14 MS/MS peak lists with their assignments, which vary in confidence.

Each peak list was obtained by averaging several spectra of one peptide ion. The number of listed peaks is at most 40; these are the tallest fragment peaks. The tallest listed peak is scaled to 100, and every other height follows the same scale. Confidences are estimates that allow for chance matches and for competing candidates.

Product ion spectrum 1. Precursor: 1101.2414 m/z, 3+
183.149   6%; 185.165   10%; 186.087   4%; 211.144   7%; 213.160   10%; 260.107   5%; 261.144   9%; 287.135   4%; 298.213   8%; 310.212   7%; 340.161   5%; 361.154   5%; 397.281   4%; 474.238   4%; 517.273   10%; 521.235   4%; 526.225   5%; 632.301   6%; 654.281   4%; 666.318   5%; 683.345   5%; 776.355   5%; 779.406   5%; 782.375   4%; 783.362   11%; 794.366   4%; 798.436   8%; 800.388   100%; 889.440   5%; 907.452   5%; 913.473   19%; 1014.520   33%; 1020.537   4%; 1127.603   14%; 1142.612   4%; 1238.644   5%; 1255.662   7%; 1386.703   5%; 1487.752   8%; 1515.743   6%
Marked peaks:
m/z 517.273: y4
m/z 632.301: y5
m/z 800.388: y7
m/z 913.473: y8
m/z 1014.520: y9
m/z 1127.603: y10
m/z 1255.662: y11
m/z 1386.703: y12
m/z 186.087: b2
m/z 287.135: b3
m/z 521.235: b5
m/z 794.366: b8
m/z 907.452: b9
m/z 1020.537: b10
m/z 782.375: y7-H2O
m/z 783.362: y7-NH3
m/z 1238.644: y11-NH3
m/z 340.161: b4-H2O
m/z 776.355: b8-H2O
m/z 889.440: b9-H2O
m/z 1515.743: b15-NH3
m/z 183.149: LP-CO internal
m/z 185.165: VI-CO internal
m/z 211.144: LP internal
m/z 213.160: VI internal
m/z 260.107: MQ internal
m/z 474.238: MQIT internal
m/z 526.225: PADNQ internal
m/z 654.281: PADNQQ internal
Assignment: GQTAYSSVILNVGNQLLT[+56.0262]MQITLPADNQQK
ID confidence: highly likely, 90%
Modified residues: propionylation on T18
Matched intensity: 82%

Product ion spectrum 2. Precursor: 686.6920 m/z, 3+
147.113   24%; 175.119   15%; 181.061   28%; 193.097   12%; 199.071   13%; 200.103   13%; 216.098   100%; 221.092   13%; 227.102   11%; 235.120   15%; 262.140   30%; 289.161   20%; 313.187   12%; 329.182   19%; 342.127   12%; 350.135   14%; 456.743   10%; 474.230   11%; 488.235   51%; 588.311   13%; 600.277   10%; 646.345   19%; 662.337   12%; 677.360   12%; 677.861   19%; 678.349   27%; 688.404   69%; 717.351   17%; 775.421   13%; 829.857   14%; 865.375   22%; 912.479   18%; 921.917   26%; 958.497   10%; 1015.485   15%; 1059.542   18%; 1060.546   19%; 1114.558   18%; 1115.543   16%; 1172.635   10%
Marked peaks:
m/z 147.113: y1
m/z 662.337: y6
m/z 775.421: y7
m/z 912.479: y8
m/z 456.743: y8 2+
Assignment: RLEERGYEIHISDEALK
ID confidence: highly likely, 90%
Modified residues: none
Matched intensity: 9%
Organism: Escherichia coli

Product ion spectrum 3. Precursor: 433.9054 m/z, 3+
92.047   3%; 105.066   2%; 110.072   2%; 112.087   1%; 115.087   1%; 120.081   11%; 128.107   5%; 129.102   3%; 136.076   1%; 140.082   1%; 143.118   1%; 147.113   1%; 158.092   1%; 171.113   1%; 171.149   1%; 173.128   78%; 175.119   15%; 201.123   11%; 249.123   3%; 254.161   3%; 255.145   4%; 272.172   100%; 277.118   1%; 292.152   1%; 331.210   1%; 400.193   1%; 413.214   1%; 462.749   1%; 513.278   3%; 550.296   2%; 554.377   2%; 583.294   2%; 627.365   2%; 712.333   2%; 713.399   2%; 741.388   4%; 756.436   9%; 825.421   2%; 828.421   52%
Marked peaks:
m/z 175.119: y1
m/z 272.172: y2
m/z 550.296: y10 2+
m/z 201.123: b2
m/z 158.092: y1-NH3
m/z 254.161: y2-H2O
m/z 255.145: y2-NH3
m/z 583.294: y5-NH3
m/z 292.152: y5-NH3 2+
m/z 173.128: a2
m/z 400.193: AGRD internal
m/z 112.087: immonium R-NH3
Assignment: SISDIIAGRDPR
ID confidence: highly likely, 90%
Modified residues: none
Matched intensity: 65%
Organism: Escherichia coli

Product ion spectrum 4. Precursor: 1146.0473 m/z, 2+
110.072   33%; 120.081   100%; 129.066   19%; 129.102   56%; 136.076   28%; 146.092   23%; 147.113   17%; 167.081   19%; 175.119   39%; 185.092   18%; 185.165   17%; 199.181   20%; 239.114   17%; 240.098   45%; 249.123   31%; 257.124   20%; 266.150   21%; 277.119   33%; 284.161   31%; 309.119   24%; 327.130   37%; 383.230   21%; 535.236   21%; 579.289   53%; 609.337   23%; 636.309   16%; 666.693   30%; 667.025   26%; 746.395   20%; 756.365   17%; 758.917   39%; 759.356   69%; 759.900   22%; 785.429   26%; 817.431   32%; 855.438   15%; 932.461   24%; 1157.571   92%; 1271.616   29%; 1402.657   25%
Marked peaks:
m/z 175.119: y1
m/z 609.337: y5
m/z 746.395: y6
m/z 817.431: y7
m/z 932.461: y8
m/z 1157.571: y10
m/z 579.289: y10 2+
m/z 1271.616: y11
m/z 636.309: y11 2+
m/z 759.356: y13 2+
m/z 257.124: b2
m/z 239.114: b2-H2O
m/z 240.098: b2-NH3
m/z 327.130: b3-NH3
m/z 756.365: b7-H2O
m/z 855.438: b8-H2O
m/z 167.081: PS-H2O internal
m/z 185.092: PS internal
m/z 266.150: PSV-H2O internal
m/z 284.161: PSV internal
m/z 383.230: PSVV internal
m/z 110.072: immonium H
m/z 120.081: immonium F
m/z 136.076: immonium Y
Assignment: QQSFPSVVM[+15.9949]NPQDAHSAYIR
ID confidence: highly likely, 90%
Modified residues: oxidation on M9
Matched intensity: 66%
Organism: Escherichia coli

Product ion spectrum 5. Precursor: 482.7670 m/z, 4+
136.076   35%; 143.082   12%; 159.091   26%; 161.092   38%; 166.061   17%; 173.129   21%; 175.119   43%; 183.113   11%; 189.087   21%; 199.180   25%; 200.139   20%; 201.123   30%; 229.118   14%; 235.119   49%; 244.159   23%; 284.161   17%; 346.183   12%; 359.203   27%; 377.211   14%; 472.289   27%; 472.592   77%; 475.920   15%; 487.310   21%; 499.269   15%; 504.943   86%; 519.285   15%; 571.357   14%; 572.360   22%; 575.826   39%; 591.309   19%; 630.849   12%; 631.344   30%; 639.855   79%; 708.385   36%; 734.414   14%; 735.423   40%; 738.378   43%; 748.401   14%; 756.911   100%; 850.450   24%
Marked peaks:
m/z 175.119: y1
m/z 487.310: y4
m/z 244.159: y4 2+
m/z 519.285: y9 2+
m/z 575.826: y10 2+
m/z 189.087: b2
m/z 748.401: y13-H2O 2+
m/z 284.161: b3-H2O
m/z 161.092: a2
Assignment: TSLIPHQ[+0.9840]LNIAHDVGRR
ID confidence: highly likely, 90%
Modified residues: deamidation on Q7
Matched intensity: 19%
Organism: Escherichia coli

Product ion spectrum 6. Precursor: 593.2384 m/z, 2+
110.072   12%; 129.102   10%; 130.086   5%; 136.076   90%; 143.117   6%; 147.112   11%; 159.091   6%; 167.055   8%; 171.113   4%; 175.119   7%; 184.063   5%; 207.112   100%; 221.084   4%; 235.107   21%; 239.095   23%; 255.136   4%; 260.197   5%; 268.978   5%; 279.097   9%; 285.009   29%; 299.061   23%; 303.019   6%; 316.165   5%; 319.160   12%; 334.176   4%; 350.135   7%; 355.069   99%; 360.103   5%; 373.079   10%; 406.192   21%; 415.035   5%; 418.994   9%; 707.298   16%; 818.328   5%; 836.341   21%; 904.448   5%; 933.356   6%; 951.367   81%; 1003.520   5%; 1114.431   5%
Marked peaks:
m/z 147.112: y1
m/z 319.160: y3
m/z 406.192: y4
m/z 707.298: y6
m/z 836.341: y7
m/z 951.367: y8
m/z 1114.431: y9
m/z 235.107: b2
m/z 350.135: b3
m/z 129.102: y1-H2O
m/z 130.086: y1-NH3
m/z 818.328: y7-H2O
m/z 933.356: y8-H2O
m/z 207.112: a2
m/z 279.097: YD internal
m/z 360.103: DED internal
m/z 136.076: immonium Y
m/z 159.091: immonium W
Assignment: AYDEDWSGDK
ID confidence: almost certain, 99%
Modified residues: none
Matched intensity: 61%
Organism: Escherichia coli

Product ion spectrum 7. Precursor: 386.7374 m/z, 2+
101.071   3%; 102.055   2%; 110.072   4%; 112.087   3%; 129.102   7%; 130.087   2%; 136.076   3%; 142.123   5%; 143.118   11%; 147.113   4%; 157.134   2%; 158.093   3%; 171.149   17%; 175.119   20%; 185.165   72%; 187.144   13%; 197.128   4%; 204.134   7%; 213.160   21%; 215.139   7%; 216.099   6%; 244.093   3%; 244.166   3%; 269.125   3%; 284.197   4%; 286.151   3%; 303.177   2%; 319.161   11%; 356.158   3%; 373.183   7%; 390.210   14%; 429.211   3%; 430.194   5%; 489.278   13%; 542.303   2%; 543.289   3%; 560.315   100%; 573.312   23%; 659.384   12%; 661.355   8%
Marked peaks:
m/z 175.119: y1
m/z 303.177: y2
m/z 390.210: y3
m/z 489.278: y4
m/z 560.315: y5
m/z 659.384: y6
m/z 213.160: b2
m/z 284.197: b3
m/z 158.093: y1-NH3
m/z 286.151: y2-NH3
m/z 373.183: y3-NH3
m/z 542.303: y5-H2O
m/z 543.289: y5-NH3
m/z 185.165: a2
m/z 216.099: SQ internal
m/z 101.071: immonium Q
m/z 112.087: immonium R-NH3
Assignment: LVAVSQR
ID confidence: almost certain, 99%
Modified residues: none
Matched intensity: 66%
Organism: Escherichia coli

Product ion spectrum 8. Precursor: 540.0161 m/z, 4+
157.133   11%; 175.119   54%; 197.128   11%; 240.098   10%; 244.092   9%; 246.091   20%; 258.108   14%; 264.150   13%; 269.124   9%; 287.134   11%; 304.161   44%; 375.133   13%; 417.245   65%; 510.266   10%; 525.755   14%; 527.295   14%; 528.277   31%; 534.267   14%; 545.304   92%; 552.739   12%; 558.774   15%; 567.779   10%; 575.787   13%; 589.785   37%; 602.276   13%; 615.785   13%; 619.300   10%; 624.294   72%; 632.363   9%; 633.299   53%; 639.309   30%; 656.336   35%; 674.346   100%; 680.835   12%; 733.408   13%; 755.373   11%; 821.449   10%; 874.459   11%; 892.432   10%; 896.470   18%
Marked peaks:
m/z 175.119: y1
m/z 304.161: y2
m/z 417.245: y3
m/z 545.304: y4
m/z 674.346: y5
m/z 874.459: y7
m/z 246.091: b2
m/z 375.133: b3
m/z 287.134: y2-NH3
m/z 527.295: y4-H2O
m/z 528.277: y4-NH3
m/z 264.150: y4-H2O 2+
m/z 656.336: y5-H2O
m/z 240.098: EQ-H2O internal
m/z 244.092: NE internal
m/z 258.108: EQ internal
Assignment: MNELM[+57.0215]ALHTGQSLEQIER
ID confidence: about even, 50%
Not ruled out: MNELMALH[+57.0215]TGQSLEQIER (less likely, 35%)
Localization is not certain.
Organism: Escherichia coli

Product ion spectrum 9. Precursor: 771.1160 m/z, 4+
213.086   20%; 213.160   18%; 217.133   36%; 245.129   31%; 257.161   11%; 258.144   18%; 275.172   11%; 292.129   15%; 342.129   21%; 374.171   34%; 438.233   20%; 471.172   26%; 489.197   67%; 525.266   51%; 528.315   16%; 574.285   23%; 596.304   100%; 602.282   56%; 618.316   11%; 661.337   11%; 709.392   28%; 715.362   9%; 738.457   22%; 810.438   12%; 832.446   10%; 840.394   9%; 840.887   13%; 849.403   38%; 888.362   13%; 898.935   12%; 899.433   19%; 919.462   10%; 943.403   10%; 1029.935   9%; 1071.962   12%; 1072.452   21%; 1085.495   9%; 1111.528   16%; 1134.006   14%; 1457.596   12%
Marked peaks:
m/z 275.172: y2
m/z 438.233: y3
m/z 525.266: y4
m/z 596.304: y5
m/z 709.392: y6
m/z 810.438: y7
m/z 849.403: y15 2+
m/z 898.935: y16 2+
m/z 1085.495: y19 2+
m/z 213.160: b2
m/z 257.161: y2-H2O
m/z 258.144: y2-NH3
m/z 840.394: y15-H2O 2+
m/z 840.887: y15-NH3 2+
m/z 342.129: PDE internal
m/z 471.172: PDEE internal
m/z 899.433: y16 2+ 13C
Assignment: LVPF[+0.9840]EDLPDEEVGSRELDDDTLASYQK
ID confidence: highly likely, 90%
Modified residues: deamidation on F4
Matched intensity: 46%
Organism: Escherichia coli

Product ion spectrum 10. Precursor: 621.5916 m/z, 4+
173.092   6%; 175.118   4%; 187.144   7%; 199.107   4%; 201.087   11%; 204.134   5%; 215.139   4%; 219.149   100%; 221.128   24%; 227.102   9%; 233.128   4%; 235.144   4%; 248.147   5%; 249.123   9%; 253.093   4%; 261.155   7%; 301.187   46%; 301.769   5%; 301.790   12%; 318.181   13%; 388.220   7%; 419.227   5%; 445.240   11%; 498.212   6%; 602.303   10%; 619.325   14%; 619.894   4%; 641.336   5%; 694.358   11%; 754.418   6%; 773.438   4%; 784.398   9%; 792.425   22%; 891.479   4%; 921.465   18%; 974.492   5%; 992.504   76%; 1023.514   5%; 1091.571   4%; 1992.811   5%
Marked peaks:
m/z 204.134: y2
m/z 301.187: y3
m/z 388.220: y4
m/z 445.240: y5
m/z 792.425: y8
m/z 921.465: y9
m/z 992.504: y10
m/z 1091.571: y11
m/z 974.492: y10-H2O
m/z 773.438: b13-NH3 2+
m/z 318.181: FVA internal
Assignment: KIQRFLSQPFFVAEVFTGSPGK
ID confidence: highly likely, 90%
Modified residues: none
Matched intensity: 41%
Organism: Escherichia coli

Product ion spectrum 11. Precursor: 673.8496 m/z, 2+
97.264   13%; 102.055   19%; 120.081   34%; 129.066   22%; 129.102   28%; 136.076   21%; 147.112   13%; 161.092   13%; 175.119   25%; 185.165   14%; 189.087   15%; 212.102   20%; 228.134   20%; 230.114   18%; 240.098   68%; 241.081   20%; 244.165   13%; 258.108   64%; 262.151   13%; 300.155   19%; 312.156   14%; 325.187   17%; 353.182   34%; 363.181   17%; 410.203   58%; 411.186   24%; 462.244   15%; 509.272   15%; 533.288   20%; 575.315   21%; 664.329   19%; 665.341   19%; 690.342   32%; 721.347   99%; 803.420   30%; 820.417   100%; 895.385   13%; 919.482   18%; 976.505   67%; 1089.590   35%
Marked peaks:
m/z 175.119: y1
m/z 363.181: y3
m/z 462.244: y4
m/z 533.288: y5
m/z 664.329: y6
m/z 721.347: y7
m/z 820.417: y8
m/z 919.482: y9
m/z 976.505: y10
m/z 1089.590: y11
m/z 258.108: b2
m/z 240.098: b2-H2O
m/z 241.081: b2-NH3
m/z 353.182: b3-H2O
m/z 410.203: b4-H2O
m/z 411.186: b4-NH3
m/z 509.272: b5-H2O
m/z 102.055: a1
m/z 230.114: a2
m/z 665.341: parent-NH3 2+
Assignment: Q[+0.9840]QIGVVGMAVMGR
ID confidence: more likely than not, 70%
Not ruled out: QQ[+0.9840]IGVVGMAVMGR (less likely, 25%)
Localization is not certain.
Organism: Escherichia coli

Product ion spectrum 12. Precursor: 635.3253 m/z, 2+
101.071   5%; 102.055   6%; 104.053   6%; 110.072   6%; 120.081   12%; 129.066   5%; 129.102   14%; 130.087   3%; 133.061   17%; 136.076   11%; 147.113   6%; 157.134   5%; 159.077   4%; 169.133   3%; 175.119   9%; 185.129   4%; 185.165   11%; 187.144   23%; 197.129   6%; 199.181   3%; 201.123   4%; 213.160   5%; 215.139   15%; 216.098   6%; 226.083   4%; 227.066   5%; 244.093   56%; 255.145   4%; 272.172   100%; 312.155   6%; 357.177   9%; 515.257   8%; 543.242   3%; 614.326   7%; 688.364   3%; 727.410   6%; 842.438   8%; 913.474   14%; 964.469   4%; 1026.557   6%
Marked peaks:
m/z 175.119: y1
m/z 272.172: y2
m/z 515.257: y5
m/z 614.326: y6
m/z 727.410: y7
m/z 842.438: y8
m/z 913.474: y9
m/z 1026.557: y10
m/z 244.093: b2
m/z 357.177: b3
m/z 543.242: b5
m/z 255.145: y2-NH3
m/z 226.083: b2-H2O
m/z 227.066: b2-NH3
m/z 216.098: a2
m/z 101.071: GA-CO internal
m/z 129.066: GA internal
m/z 157.134: IA-CO internal
m/z 185.129: IA internal
m/z 185.165: LV-CO internal
m/z 213.160: LV internal
Assignment: NQ[+0.9840]IADLVGADPR
ID confidence: more likely than not, 70%
Not ruled out: N[+0.9840]QIADLVGADPR (less likely, 30%)
Localization is not certain.
Organism: Escherichia coli

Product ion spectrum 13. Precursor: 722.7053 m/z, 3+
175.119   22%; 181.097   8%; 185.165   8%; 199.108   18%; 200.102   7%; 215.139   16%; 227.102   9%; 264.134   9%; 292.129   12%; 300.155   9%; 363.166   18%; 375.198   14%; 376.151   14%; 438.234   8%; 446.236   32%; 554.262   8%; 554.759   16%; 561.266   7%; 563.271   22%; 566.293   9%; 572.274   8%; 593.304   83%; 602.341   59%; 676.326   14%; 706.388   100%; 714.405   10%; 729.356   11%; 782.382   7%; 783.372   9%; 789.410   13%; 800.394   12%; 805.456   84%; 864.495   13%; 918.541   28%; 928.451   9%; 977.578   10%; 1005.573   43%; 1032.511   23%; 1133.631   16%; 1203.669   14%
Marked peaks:
m/z 175.119: y1
m/z 375.198: y3
m/z 446.236: y4
m/z 593.304: y5
m/z 706.388: y6
m/z 805.456: y7
m/z 918.541: y8
m/z 1005.573: y9
m/z 1133.631: y10
m/z 292.129: b2
m/z 363.166: b3
m/z 264.134: a2
m/z 200.102: AQ internal
Assignment: QYAPM[+57.0215]SVAQQSLVLFAAER
ID confidence: almost certain, 99%
Modified residues: carbamidomethylation on M5
Matched intensity: 56%
Organism: Escherichia coli

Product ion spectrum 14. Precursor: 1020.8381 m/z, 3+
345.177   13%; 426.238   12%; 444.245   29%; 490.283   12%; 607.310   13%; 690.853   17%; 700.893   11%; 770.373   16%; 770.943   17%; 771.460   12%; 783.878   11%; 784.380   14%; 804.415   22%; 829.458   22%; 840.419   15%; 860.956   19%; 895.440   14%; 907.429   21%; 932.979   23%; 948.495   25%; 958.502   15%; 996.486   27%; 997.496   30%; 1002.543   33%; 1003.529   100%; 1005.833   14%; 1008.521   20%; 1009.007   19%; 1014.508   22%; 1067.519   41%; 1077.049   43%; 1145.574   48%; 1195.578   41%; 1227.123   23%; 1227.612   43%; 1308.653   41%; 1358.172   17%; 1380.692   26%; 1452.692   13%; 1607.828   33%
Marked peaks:
m/z 490.283: y4
m/z 895.440: y7
m/z 996.486: y8
m/z 1067.519: y9
m/z 1195.578: y10
m/z 958.502: y17 2+
m/z 1009.007: y18 2+
m/z 1227.612: y21 2+
m/z 345.177: b3
m/z 444.245: b4
m/z 607.310: b5
m/z 770.373: b6
m/z 907.429: b7
m/z 1452.692: b12
m/z 783.878: b14 2+
m/z 840.419: b15 2+
m/z 997.496: b17 2+
m/z 426.238: b4-H2O
m/z 784.380: b14 2+ 13C
Assignment: TDKVYYHHTGHIGGIK[+58.0055]QATFEEMIAR
ID confidence: almost certain, 99%
Modified residues: carboxymethylation on K16
Matched intensity: 40%
Organism: Escherichia coli

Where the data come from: The sample material stems from Escherichia coli. Peptide fragmentation: HCD.